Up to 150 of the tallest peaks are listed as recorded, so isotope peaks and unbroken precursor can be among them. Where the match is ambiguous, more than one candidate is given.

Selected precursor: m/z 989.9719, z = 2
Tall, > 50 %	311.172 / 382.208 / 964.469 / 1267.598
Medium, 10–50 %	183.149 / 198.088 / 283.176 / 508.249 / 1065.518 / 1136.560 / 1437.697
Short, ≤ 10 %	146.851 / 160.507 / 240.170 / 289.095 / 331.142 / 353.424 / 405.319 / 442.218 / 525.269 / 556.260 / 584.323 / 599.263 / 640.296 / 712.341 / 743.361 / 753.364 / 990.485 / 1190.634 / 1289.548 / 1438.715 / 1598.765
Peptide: [+43.0058]-GPIAC[+57.0215]GIMATPNLDNYTK, probability 90%
Formula: C84H135N23O28S2
Monoisotopic mass: 1977.9288 Da
Organism: Nematostella vectensis
Observed mass: 1977.929 Da
Residues the ladder does not order: G1-P2, P11-N12, N15-K18
Assigned peaks: 525.27 y4 | 640.30 y5 | 753.36 y6 | 964.47 y8 | 1065.52 y9 | 1136.56 y10 | 1267.60 y11 | 1437.70 y13 | 198.09 b2 | 311.17 b3 | 382.21 b4 | 599.26 b6 | 712.34 b7 | 508.25 y4-NH3 | 283.18 a3 | 289.10 internal AC[+57.0215]G | 331.14 internal C[+57.0215]GI

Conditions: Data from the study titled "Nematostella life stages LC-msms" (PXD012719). Species sampled: Nematostella vectensis. Proteolytic enzyme: trypsin. Acquired on Q Exactive. Fragments with a clear isotope pattern were recalculated as singly charged ions.